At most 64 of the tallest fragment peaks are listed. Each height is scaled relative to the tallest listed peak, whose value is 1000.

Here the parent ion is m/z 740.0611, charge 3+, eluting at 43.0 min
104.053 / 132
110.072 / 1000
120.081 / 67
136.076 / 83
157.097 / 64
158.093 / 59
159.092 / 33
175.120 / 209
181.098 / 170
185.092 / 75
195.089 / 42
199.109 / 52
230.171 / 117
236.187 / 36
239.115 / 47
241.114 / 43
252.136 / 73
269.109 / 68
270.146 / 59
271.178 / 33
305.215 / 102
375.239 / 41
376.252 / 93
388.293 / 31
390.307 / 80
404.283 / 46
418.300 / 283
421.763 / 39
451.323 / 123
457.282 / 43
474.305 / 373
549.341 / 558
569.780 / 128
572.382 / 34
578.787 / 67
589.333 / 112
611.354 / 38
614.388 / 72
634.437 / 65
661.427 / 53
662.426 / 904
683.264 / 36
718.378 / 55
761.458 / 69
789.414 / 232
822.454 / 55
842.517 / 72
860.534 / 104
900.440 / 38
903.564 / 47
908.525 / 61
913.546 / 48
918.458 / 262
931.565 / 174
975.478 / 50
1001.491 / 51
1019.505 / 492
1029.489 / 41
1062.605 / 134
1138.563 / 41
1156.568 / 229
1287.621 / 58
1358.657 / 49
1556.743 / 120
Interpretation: [+304.2071]-IMLPTAMHTEAEDVSLR, 99%
Modified residues: a TMTpro tag on the N-terminus; Elemental formula: C89[13C]7H161N23[15N]2O30S2; Calculated monoisotopic mass: 2217.1458 Da; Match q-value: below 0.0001; Observed mass: 2217.161 Da; Order not shown by the fragments: P4-T5, S15-L16
Peak annotations:
104.053 / 132 [Imm-M]
110.072 / 1000 [Imm-H]
120.081 / 67 [?]
136.076 / 83 [?]
157.097 / 64 [?]
158.093 / 59 [y1-NH3]
159.092 / 33 [?]
175.120 / 209 [y1]
181.098 / 170 [internal-PT-H2O]
185.092 / 75 [?]
195.089 / 42 [?]
199.109 / 52 [internal-PT]
230.171 / 117 [?]
236.187 / 36 [?]
239.115 / 47 [internal-HT]
241.114 / 43 [internal-MH-CO]
252.136 / 73 [internal-PTA-H2O]
269.109 / 68 [internal-MH]
270.146 / 59 [internal-PTA]
271.178 / 33 [y2-NH3]
305.215 / 102 [whole tag]
375.239 / 41 [y3]
376.252 / 93 [?]
388.293 / 31 [?]
390.307 / 80 [a1]
404.283 / 46 [?]
418.300 / 283 [b1]
421.763 / 39 [?]
451.323 / 123 [?]
457.282 / 43 [y4-NH3]
474.305 / 373 [y4]
549.341 / 558 [b2]
569.780 / 128 [y10-H2O++]
572.382 / 34 [?]
578.787 / 67 [y10++]
589.333 / 112 [y5]
611.354 / 38 [?]
614.388 / 72 [?]
634.437 / 65 [a3]
661.427 / 53 [?]
662.426 / 904 [b3]
683.264 / 36 [?]
718.378 / 55 [y6]
761.458 / 69 [?]
789.414 / 232 [y7]
822.454 / 55 [?]
842.517 / 72 [b5-H2O]
860.534 / 104 [b5]
900.440 / 38 [y8-H2O]
903.564 / 47 [a6]
908.525 / 61 [?]
913.546 / 48 [b6-H2O]
918.458 / 262 [y8]
931.565 / 174 [b6]
975.478 / 50 [?]
1001.491 / 51 [y9-H2O]
1019.505 / 492 [y9]
1029.489 / 41 [?]
1062.605 / 134 [b7]
1138.563 / 41 [y10-H2O]
1156.568 / 229 [y10]
1287.621 / 58 [?]
1358.657 / 49 [?]
1556.743 / 120 [y14]

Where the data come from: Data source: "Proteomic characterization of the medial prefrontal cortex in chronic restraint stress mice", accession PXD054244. In terms of species, the sample is from Mus musculus. Sample conditions: material: medial prefrontal cortex. Digest: trypsin. MS used: Orbitrap Fusion Lumos.